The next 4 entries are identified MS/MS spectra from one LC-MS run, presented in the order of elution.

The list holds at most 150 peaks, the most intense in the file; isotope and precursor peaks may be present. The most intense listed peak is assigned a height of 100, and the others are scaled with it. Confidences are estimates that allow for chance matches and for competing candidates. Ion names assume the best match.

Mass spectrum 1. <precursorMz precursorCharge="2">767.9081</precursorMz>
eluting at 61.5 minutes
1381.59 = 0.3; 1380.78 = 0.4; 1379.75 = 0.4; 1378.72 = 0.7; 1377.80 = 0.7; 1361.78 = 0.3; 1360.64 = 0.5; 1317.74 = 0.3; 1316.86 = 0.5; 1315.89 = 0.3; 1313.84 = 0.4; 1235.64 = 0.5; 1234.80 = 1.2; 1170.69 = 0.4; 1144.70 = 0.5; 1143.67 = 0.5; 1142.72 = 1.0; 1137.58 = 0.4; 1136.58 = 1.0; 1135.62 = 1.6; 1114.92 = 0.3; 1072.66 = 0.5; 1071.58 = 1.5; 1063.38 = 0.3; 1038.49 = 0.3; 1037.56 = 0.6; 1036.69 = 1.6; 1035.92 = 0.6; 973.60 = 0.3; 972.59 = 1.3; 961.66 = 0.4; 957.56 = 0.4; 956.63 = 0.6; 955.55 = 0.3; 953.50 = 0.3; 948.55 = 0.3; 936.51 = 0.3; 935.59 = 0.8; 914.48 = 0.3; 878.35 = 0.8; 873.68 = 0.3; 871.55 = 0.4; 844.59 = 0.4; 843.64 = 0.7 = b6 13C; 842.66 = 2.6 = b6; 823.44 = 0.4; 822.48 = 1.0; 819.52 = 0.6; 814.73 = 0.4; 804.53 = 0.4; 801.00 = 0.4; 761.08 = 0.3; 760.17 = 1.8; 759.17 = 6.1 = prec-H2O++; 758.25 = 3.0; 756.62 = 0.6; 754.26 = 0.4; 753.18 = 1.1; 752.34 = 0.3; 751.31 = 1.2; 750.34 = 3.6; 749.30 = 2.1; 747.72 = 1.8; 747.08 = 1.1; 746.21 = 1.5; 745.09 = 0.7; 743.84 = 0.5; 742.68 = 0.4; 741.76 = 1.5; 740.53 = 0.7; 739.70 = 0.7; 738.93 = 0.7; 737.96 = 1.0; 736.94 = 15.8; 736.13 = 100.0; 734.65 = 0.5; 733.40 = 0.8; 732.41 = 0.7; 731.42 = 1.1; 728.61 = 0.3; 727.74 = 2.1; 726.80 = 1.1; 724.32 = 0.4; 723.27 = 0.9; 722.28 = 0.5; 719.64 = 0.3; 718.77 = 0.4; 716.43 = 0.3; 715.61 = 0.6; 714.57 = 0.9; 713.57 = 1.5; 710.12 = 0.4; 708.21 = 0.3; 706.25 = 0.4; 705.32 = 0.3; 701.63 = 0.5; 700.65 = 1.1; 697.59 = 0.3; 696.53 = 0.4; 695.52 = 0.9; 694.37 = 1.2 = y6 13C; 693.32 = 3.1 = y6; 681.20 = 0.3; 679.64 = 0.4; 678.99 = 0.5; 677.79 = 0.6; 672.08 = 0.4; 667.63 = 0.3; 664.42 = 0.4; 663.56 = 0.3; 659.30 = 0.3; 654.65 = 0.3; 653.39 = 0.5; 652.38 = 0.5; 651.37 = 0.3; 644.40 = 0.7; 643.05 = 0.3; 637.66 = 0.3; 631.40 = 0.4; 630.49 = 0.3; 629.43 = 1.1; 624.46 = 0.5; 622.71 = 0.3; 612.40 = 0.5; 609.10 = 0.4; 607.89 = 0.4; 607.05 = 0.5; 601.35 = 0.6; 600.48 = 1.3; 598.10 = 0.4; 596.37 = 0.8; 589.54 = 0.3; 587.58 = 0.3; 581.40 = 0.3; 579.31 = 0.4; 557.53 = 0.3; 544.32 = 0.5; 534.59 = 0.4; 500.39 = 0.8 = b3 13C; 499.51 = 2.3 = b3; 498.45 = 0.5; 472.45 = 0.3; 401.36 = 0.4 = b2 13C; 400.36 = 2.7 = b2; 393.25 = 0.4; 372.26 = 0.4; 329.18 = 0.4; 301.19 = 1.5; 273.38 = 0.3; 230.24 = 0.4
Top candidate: [TMT6plex]-AVVTLENGEM[Oxidation]AR - 90%
Error: -0.5 ppm; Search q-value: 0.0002; Taxon: Synechococcus elongatus; Observed mass: 1533.802 Da; Stretches of unproven order: A1-V2, T4-E6, N7-R12

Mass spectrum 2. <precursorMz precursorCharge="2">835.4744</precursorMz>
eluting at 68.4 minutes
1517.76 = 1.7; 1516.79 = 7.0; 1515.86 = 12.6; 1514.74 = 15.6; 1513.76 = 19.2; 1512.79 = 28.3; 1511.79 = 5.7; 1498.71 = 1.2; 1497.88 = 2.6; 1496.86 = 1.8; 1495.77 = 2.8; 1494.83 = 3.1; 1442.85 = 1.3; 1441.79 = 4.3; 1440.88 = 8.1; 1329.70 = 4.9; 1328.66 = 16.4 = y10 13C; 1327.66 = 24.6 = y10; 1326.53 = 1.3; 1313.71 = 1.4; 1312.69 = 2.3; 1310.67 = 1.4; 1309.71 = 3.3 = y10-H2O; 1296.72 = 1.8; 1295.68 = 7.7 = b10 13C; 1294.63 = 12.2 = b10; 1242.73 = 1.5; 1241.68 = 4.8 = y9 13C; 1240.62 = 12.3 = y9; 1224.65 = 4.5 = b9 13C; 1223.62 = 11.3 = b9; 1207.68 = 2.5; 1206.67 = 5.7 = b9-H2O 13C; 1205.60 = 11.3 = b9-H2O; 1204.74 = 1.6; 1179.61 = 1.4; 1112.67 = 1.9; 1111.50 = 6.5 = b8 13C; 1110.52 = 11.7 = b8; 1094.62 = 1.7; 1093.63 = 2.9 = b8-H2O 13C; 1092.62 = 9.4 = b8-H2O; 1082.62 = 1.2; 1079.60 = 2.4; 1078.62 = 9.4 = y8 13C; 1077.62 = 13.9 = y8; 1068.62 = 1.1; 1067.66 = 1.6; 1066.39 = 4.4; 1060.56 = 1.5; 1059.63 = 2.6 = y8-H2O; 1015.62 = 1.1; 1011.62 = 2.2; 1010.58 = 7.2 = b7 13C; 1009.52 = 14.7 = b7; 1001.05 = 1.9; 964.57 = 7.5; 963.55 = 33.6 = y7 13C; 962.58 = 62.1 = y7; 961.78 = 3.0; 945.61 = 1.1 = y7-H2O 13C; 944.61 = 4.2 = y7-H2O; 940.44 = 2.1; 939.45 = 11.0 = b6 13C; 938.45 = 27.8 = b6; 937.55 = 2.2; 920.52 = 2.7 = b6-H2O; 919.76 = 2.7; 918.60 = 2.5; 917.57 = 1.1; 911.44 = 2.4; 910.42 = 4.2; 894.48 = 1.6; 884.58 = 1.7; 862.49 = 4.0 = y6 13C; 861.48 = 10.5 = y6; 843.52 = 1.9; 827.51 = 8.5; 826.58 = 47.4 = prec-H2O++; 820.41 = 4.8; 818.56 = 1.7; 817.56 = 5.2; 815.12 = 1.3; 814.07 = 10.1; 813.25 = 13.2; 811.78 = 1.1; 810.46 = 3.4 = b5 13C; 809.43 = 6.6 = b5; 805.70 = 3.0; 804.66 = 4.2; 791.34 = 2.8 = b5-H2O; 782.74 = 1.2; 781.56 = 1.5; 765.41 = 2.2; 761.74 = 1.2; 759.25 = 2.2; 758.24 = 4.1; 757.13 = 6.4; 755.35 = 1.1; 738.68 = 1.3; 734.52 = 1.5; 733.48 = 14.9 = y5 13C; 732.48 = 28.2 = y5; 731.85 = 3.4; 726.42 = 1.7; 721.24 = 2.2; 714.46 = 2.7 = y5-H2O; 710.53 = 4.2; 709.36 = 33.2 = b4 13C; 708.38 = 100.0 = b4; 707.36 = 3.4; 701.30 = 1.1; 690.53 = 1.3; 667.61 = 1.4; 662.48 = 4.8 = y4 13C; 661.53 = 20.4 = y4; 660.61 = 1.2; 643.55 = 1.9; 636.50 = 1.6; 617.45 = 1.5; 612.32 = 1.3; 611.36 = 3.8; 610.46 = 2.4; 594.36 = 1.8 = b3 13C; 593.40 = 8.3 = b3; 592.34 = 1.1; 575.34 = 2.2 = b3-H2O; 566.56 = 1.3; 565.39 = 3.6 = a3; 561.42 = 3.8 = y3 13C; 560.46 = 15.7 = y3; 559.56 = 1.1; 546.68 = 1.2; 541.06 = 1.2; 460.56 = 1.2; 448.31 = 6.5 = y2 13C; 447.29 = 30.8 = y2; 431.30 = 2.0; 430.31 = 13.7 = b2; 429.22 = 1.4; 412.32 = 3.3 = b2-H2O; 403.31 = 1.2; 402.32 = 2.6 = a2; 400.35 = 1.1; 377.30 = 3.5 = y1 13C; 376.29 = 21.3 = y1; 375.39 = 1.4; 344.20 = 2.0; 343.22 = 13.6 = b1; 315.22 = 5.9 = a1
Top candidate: [TMT6plex]-LSYDTEATIAK[TMT6plex] - 99%
Error: +0.1 ppm; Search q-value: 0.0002; Observed mass: 1668.934 Da; Stretches of unproven order: none

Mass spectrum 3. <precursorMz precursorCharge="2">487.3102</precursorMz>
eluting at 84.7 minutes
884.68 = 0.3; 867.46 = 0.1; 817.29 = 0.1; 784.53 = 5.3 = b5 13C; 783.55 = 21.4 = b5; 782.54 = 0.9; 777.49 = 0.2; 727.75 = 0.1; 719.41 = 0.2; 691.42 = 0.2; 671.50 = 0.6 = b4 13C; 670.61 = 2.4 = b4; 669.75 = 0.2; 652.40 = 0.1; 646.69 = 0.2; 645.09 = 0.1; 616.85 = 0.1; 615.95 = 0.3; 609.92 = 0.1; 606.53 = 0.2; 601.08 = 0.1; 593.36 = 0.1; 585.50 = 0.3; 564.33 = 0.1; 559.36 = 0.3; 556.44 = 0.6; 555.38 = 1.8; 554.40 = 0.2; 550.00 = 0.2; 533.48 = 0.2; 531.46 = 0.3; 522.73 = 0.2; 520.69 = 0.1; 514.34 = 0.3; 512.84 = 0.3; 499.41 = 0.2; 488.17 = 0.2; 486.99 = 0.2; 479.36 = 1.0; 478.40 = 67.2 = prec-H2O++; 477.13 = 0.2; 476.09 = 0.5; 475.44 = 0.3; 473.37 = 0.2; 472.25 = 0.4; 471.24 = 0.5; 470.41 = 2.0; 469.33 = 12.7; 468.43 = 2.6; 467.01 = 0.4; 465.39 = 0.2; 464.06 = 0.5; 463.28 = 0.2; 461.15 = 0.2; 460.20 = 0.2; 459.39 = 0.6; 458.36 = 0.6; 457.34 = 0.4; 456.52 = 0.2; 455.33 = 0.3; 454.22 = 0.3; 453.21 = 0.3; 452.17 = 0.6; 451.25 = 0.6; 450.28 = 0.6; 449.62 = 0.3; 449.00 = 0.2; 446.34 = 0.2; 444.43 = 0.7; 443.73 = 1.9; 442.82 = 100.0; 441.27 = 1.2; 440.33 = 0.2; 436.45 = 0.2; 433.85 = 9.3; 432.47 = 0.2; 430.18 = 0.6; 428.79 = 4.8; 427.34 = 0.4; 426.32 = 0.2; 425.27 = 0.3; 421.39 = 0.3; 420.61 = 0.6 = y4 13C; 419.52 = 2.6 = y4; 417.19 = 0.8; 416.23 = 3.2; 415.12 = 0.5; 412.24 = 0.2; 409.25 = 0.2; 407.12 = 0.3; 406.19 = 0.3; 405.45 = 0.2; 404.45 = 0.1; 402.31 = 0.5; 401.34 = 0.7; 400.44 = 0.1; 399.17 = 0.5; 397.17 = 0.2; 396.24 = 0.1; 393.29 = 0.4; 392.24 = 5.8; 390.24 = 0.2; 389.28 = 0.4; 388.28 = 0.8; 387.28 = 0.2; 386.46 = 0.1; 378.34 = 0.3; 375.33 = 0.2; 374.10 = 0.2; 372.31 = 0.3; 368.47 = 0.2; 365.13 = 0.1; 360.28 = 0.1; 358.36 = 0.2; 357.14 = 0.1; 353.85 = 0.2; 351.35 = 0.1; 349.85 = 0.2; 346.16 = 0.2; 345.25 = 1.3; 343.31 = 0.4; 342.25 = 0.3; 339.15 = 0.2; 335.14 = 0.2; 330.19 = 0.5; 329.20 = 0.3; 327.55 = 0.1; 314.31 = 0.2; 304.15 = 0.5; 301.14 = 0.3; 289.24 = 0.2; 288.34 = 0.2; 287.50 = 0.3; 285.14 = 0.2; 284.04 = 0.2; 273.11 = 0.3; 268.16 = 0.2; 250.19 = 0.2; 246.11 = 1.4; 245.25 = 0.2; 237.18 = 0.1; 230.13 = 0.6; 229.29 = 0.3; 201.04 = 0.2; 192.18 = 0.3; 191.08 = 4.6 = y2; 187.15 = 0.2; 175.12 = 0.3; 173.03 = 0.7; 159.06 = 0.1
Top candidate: [TMT6plex]-IVIDLTA - 98%
Error: +0.0 ppm; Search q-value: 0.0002; Observed mass: 972.606 Da; Stretches of unproven order: I1-I3, T6-A7

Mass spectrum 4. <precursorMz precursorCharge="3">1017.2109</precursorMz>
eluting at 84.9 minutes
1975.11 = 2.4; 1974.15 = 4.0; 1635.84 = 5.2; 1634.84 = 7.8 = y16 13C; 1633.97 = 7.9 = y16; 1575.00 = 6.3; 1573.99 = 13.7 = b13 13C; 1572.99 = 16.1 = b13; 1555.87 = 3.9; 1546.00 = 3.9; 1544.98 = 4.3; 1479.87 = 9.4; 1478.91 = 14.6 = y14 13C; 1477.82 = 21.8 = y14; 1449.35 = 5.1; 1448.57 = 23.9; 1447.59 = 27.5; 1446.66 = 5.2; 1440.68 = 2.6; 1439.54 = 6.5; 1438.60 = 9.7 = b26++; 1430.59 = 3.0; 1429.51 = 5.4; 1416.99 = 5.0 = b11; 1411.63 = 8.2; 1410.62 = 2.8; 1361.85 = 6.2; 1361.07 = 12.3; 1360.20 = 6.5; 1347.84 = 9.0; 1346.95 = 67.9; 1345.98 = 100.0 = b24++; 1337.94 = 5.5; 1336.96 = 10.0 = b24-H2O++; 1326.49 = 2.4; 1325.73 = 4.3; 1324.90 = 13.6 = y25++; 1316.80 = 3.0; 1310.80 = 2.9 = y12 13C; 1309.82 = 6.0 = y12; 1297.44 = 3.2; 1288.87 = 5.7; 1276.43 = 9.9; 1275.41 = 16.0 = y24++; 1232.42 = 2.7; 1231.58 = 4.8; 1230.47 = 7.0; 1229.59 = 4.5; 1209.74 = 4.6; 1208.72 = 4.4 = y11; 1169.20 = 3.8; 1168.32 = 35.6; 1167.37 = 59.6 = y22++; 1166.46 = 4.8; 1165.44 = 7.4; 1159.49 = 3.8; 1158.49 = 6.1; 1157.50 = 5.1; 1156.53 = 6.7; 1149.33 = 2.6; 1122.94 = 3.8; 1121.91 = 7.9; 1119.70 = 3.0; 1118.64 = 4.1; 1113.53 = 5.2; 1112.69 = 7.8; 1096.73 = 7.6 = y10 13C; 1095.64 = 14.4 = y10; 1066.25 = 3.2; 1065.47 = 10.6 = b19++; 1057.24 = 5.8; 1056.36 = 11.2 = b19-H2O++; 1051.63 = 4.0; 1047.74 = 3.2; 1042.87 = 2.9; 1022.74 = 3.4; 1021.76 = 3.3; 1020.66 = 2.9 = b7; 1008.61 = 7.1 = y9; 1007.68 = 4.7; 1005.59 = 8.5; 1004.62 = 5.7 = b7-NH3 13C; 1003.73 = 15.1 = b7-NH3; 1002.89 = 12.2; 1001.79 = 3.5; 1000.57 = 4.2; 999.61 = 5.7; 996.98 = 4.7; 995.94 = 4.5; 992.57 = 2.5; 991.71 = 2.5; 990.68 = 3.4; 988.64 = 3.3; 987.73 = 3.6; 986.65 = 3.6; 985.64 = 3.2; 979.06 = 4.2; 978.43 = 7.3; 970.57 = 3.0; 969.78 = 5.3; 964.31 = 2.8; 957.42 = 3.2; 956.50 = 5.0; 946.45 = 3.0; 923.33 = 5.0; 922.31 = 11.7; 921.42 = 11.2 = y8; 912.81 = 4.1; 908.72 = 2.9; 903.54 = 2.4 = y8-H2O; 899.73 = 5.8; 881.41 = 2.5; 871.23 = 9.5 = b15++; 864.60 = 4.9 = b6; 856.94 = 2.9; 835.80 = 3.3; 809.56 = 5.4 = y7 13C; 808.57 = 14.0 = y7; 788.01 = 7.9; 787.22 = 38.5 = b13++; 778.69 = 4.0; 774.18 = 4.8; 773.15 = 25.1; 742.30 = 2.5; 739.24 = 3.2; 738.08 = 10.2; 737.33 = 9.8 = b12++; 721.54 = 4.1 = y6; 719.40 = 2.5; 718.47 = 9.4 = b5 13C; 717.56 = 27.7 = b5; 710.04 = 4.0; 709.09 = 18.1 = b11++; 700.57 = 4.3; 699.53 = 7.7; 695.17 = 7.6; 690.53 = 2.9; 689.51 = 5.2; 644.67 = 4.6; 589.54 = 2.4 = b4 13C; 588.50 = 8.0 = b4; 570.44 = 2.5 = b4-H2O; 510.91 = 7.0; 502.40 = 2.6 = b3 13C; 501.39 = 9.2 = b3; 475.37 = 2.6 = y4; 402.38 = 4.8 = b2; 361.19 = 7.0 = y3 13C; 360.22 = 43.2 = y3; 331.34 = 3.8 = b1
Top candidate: [TMT6plex]-TAVSEFRPGLEGVPATLSSISFVDGQR - 99%
Error: +0.8 ppm; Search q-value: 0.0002; Observed mass: 3048.611 Da; Stretches of unproven order: P8-E11, P14-A15, F22-V23, G25-Q26

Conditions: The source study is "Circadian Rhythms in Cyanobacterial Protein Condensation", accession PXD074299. Source organism: Synechococcus elongatus PCC 7942 = FACHB-805. Experimental condition: strain: PCC 7942; time: dawn; extract: soluble supernatant fraction. Enzyme used for proteolysis: trypsin. How were the spectra acquired? On Orbitrap Fusion Lumos, using CID. Expect fragment mass errors of up to 0.5 m/z.